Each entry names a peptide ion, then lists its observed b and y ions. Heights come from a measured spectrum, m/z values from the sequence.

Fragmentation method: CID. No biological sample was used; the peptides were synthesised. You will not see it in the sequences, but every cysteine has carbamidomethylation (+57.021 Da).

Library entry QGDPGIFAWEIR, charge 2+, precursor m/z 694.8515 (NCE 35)
288.203:6.4% y2
301.114:9.5% b3
398.167:0.4% b4
411.219:0.1% y6(2+)
417.246:15.1% y3
455.188:0.9% b5
467.761:0.6% y7(2+)
544.798:21.1% y9(2+)
568.273:19.7% b6
602.311:6.5% y10(2+)
603.325:15.9% y4
674.362:24.8% y5
715.341:4.4% b7
786.378:4.6% b8
821.430:100.0% y6
934.515:5.2% y7
972.457:7.2% b9
991.536:3.4% y8
1088.589:68.4% y9
1101.500:5.2% b10
1203.616:3.8% y10
1214.584:2.5% b11
1260.637:0.1% y11

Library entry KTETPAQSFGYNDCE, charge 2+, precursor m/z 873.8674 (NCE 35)
308.091:12.4% y2
359.193:4.0% b3
422.214:0.2% b8(2+)
423.118:8.3% y3
460.240:28.9% b4
524.259:0.4% b10(2+)
537.161:20.2% y4
557.293:2.0% b5
605.791:3.0% b11(2+)
628.330:17.4% b6
662.812:2.2% b12(2+)
700.224:15.5% y5
720.326:5.9% b13(2+)
756.389:70.3% b7
757.246:78.3% y6
800.341:74.9% b14(2+)
843.421:38.8% b8
904.314:37.6% y7
990.489:82.0% b9
991.346:100.0% y8
1047.510:17.3% b10
1119.405:20.0% y9
1190.442:3.5% y10
1210.574:51.0% b11
1287.495:94.1% y11
1324.617:21.7% b12
1388.542:16.7% y12
1439.644:19.2% b13
1517.585:3.5% y13
1599.674:0.4% b14
1618.633:0.9% y14

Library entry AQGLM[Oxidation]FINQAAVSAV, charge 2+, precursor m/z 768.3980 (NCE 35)
257.124:0.7% b3
276.155:19.5% y3
370.208:9.7% b4
375.224:11.3% y4
446.261:5.2% y5
517.244:13.7% b5
517.298:13.7% y6
645.357:9.7% y7
664.312:6.7% b6
759.400:27.4% y8
777.396:21.7% b7
872.484:5.1% y9
891.439:9.0% b8
1019.498:19.1% b9
1019.552:19.1% y10
1090.535:19.8% b10
1161.572:49.7% b11
1166.587:1.9% y11
1260.641:100.0% b12
1279.672:0.3% y12
1336.693:0.1% y13
1347.673:3.6% b13
1418.710:0.7% b14

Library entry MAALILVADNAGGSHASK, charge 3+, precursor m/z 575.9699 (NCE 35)
203.085:5.2% b2
221.624:0.1% y4(2+)
234.145:0.3% y2
274.122:9.8% b3
293.651:0.1% y6(2+)
305.182:0.6% y3
322.162:0.4% y7(2+)
357.680:0.4% y8(2+)
387.206:7.9% b4
414.702:0.8% y9(2+)
442.241:0.4% y4
472.215:8.4% y10(2+)
500.290:10.6% b5
507.734:10.9% y11(2+)
529.273:0.5% y5
557.268:21.0% y12(2+)
586.294:0.5% y6
613.810:40.5% y13(2+)
643.316:3.6% y7
670.352:57.7% y14(2+)
711.364:0.5% b15(2+)
712.443:3.3% b7
714.353:1.2% y8
726.894:25.4% y15(2+)
762.412:100.0% y16(2+)
783.480:1.7% b8
790.398:0.1% b17(2+)
797.931:51.9% y17(2+)
828.396:1.1% y9
898.507:0.5% b9
943.423:0.7% y10
1012.550:0.3% b10
1014.460:1.2% y11
1083.587:0.2% b11
1113.528:0.2% y12
1140.608:0.2% b12
1226.612:0.1% y13

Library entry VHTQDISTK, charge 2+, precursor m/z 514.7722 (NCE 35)
147.113:0.8% y1
237.135:65.3% b2
248.160:1.9% y2
282.155:1.4% y5(2+)
291.138:0.7% b5(2+)
335.193:6.2% y3
338.182:8.6% b3
346.185:0.7% y6(2+)
448.277:36.7% y4
465.238:57.0% y8(2+)
466.241:5.5% b4
563.304:15.4% y5
581.268:22.2% b5
691.362:17.7% y6
694.352:5.1% b6
781.384:1.9% b7
792.410:100.0% y7
882.432:4.2% b8
929.469:0.9% y8

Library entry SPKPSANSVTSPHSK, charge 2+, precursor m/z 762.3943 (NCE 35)
234.145:1.6% y2
313.187:5.3% b3
371.204:1.1% y3
378.206:0.3% y7(2+)
385.196:0.7% b8(2+)
410.240:0.3% b4
468.257:4.7% y4
555.289:2.3% y5
557.778:0.7% y11(2+)
568.309:2.2% b6
606.304:5.3% y12(2+)
656.336:4.6% y6
670.352:100.0% y13(2+)
682.352:5.0% b7
689.341:9.1% b14(2+)
718.878:1.9% y14(2+)
755.405:2.3% y7
842.437:3.5% y8
868.452:3.9% b9
956.480:6.0% y9
969.500:3.9% b10
1027.517:1.0% y10
1056.532:3.5% b11
1114.549:4.2% y11
1153.585:0.3% b12
1211.601:60.2% y12
1290.644:0.8% b13
1339.696:3.0% y13
1377.676:0.3% b14

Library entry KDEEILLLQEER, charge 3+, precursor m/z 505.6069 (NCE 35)
152.584:0.1% y2(2+)
175.119:2.9% y1
187.090:0.1% b3(2+)
217.106:0.3% y3(2+)
244.129:0.7% b2
251.611:0.1% b4(2+)
304.162:14.2% y2
308.153:0.5% b5(2+)
373.172:0.7% b3
421.237:0.2% b7(2+)
433.204:41.7% y3
502.214:0.1% b4
561.263:100.0% y4
571.824:0.3% y9(2+)
606.330:11.4% b10(2+)
615.298:24.9% b5
670.851:4.3% b11(2+)
674.347:48.1% y5
693.859:0.5% y11(2+)
728.383:55.1% b6
787.431:14.4% y6
841.467:64.1% b7
900.515:1.0% y7
954.551:6.8% b8
1013.599:0.1% y8
1082.609:0.4% b9
1142.642:0.1% y9
1211.652:0.1% b10

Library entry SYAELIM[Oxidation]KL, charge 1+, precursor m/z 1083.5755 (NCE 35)
322.140:5.6% b3
407.232:37.0% y3
451.182:14.8% b4
520.316:36.2% y4
564.266:69.8% b5
633.400:44.5% y5
677.350:100.0% b6
762.443:21.2% y6
824.386:54.1% b7
833.480:31.8% y7
952.481:64.5% b8
996.543:2.2% y8

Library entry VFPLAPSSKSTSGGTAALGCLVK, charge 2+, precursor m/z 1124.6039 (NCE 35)
344.197:0.8% b3
359.265:0.6% y3
457.281:1.1% b4
519.296:1.4% y4
523.787:0.3% y11(2+)
528.318:8.0% b5
558.308:0.3% b11(2+)
567.303:0.1% y12(2+)
576.317:6.8% y5
601.824:0.1% b12(2+)
625.371:0.6% b6
658.846:0.5% b14(2+)
661.343:0.1% y14(2+)
689.401:3.8% y6
709.370:0.1% b15(2+)
712.403:0.3% b7
725.390:0.3% y15(2+)
760.439:5.4% y7
768.906:1.8% y16(2+)
780.407:0.7% b17(2+)
799.435:0.8% b8
812.422:1.5% y17(2+)
831.476:2.9% y8
836.949:0.8% b18(2+)
860.949:42.5% y18(2+)
865.460:1.0% b19(2+)
896.467:19.5% y19(2+)
927.530:1.7% b9
932.523:2.6% y9
945.475:1.2% b20(2+)
953.009:1.6% y20(2+)
989.545:6.9% y10
1001.536:100.0% y21(2+)
1002.017:43.1% b21(2+)
1014.562:3.2% b10
1046.566:7.5% y11
1051.551:2.2% b22(2+)
1075.070:10.6% y22(2+)
1115.609:3.9% b11
1133.598:4.8% y12
1202.642:3.6% b12
1234.646:7.7% y13
1259.663:0.9% b13
1316.684:0.2% b14
1321.678:20.3% y14
1417.732:1.2% b15
1449.773:5.2% y15
1488.769:2.1% b16
1536.805:3.0% y16
1559.806:2.0% b17
1623.837:2.0% y17
1672.891:3.6% b18
1720.890:52.1% y18
1729.912:1.0% b19
1791.927:5.0% y19
1889.943:0.6% b20
1905.011:1.0% y20

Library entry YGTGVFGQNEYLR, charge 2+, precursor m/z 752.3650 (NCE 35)
221.092:0.4% b2
288.203:3.0% y2
322.140:1.8% b3
379.161:1.9% b4
440.220:0.2% y7(2+)
451.266:10.9% y3
478.230:9.8% b5
513.754:4.0% y8(2+)
563.288:3.8% y9(2+)
580.309:8.6% y4
591.799:2.4% y10(2+)
625.298:7.1% b6
642.323:10.0% y11(2+)
670.833:4.8% y12(2+)
682.320:0.5% b7
694.352:13.5% y5
810.378:1.4% b8
822.410:8.7% y6
879.432:61.6% y7
924.421:1.3% b9
1026.500:100.0% y8
1053.464:4.1% b10
1125.569:6.9% y9
1182.590:8.9% y10
1216.527:1.6% b11
1283.638:0.6% y11
1329.611:3.1% b12
1340.659:0.5% y12

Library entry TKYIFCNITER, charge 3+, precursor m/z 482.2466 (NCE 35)
175.119:5.9% y1
197.110:0.3% b3(2+)
203.108:1.4% y3(2+)
230.150:12.7% b2
253.652:0.3% b4(2+)
259.650:2.0% y4(2+)
304.162:9.6% y2
316.672:3.3% y5(2+)
327.186:5.3% b5(2+)
393.213:12.8% b3
396.687:25.4% y6(2+)
405.209:100.0% y3
407.202:21.7% b6(2+)
464.223:30.7% b7(2+)
470.221:77.8% y7(2+)
506.297:68.5% b4
518.293:16.1% y4
520.765:60.7% b8(2+)
526.763:3.4% y8(2+)
571.289:2.0% b9(2+)
608.295:54.4% y9(2+)
632.336:22.7% y5
653.366:10.3% b5
672.342:1.4% y10(2+)
792.367:4.5% y6
813.396:3.6% b6
927.439:7.6% b7
939.435:1.7% y7
1040.523:1.3% b8
1052.519:0.1% y8

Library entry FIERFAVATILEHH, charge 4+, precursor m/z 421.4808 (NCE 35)
141.398:0.1% y3(3+)
147.071:0.2% y2(2+)
156.077:6.3% y1
179.092:0.1% y4(3+)
211.593:0.3% y3(2+)
216.787:0.1% y5(3+)
250.470:0.9% y6(3+)
261.160:6.5% b2
268.135:11.2% y4(2+)
273.655:0.7% b4(2+)
274.149:0.9% y7(3+)
293.136:1.4% y2
307.171:0.8% y8(3+)
324.677:3.6% y5(2+)
330.850:0.7% y9(3+)
347.190:0.4% b5(2+)
375.201:3.4% y6(2+)
382.708:1.9% b6(2+)
390.202:1.1% b3
410.719:7.0% y7(2+)
422.178:0.1% y3
432.242:3.3% b7(2+)
460.253:5.4% y8(2+)
467.761:2.6% b8(2+)
474.921:100.0% y12(3+)
495.772:2.4% y9(2+)
512.616:21.1% y13(3+)
518.285:7.1% b9(2+)
535.262:19.4% y4
546.303:1.3% b4
569.306:0.8% y10(2+)
574.827:2.5% b10(2+)
631.369:0.3% b11(2+)
647.357:0.3% y11(2+)
648.346:1.9% y5
693.372:0.3% b5
711.878:0.3% y12(2+)
749.394:0.8% y6
764.409:1.2% b6
764.420:1.2% b13(2+)
820.431:0.4% y7
863.477:0.4% b7
919.500:0.1% y8
934.515:1.1% b8
1035.562:1.5% b9